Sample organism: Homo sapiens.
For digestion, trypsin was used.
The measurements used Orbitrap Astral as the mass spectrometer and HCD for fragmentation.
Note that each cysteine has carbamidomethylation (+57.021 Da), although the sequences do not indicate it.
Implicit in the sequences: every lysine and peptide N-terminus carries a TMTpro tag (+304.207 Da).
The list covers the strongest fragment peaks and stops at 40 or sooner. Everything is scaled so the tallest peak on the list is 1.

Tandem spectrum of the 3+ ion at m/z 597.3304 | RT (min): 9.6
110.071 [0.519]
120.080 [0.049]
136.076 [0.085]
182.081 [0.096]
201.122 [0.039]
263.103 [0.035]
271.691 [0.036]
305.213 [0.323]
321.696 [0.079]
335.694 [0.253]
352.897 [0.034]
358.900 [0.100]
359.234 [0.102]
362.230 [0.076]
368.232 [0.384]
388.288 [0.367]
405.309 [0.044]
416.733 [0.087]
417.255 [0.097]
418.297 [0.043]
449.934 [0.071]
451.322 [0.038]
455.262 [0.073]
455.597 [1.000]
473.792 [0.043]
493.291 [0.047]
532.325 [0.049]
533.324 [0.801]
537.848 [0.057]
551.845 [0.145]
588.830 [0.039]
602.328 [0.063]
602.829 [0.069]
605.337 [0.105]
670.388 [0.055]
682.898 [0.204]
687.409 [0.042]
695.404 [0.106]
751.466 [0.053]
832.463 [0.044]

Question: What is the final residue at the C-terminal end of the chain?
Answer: Residue: tyrosine (Y).

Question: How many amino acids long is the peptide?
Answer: Residues: 9.

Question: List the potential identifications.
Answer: LDHKFDLMY (0.98)

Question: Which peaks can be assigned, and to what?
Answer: 533.324 b2, 110.071 immonium H, 305.213 whole tag, 335.694 b3²⁺, 682.898 b6²⁺, 551.845 b4²⁺, 695.404 int KFD, 182.081 y1, 136.076 immonium Y, 670.388 b3, 120.080 immonium F, 832.463 int DHKF, 418.297 b1